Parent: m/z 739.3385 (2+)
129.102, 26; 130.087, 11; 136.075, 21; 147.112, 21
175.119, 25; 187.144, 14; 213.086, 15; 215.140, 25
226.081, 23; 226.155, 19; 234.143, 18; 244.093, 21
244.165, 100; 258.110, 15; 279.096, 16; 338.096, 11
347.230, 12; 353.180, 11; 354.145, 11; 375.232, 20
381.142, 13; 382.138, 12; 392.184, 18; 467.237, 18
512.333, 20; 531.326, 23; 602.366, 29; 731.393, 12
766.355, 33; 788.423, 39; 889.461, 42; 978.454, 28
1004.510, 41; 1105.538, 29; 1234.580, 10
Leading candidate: ENETDTGEAGVSLR
Est. probability: 99%
Molecular formula: C58H96N18O27
Theoretical neutral mass: 1476.6692 Da
Intensity explained: 41%
Peak assignments:
129.102, 26 ?; 130.087, 11 ?; 136.075, 21 ?; 147.112, 21 ?
175.119, 25 y1; 187.144, 14 ?; 213.086, 15 ?; 215.140, 25 ?
226.081, 23 b2-H2O; 226.155, 19 ?; 234.143, 18 ?; 244.093, 21 b2
244.165, 100 ?; 258.110, 15 internal-GEA; 279.096, 16 ?; 338.096, 11 ?
347.230, 12 ?; 353.180, 11 ?; 354.145, 11 ?; 375.232, 20 y3
381.142, 13 ?; 382.138, 12 ?; 392.184, 18 ?; 467.237, 18 ?
512.333, 20 ?; 531.326, 23 y5; 602.366, 29 y6; 731.393, 12 y7
766.355, 33 ?; 788.423, 39 y8; 889.461, 42 y9; 978.454, 28 ?
1004.510, 41 y10; 1105.538, 29 y11; 1234.580, 10 y12

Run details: The sample derives from Rattus norvegicus. Cleaved with trypsin. The mass spectrometer used for acquisition was Q Exactive.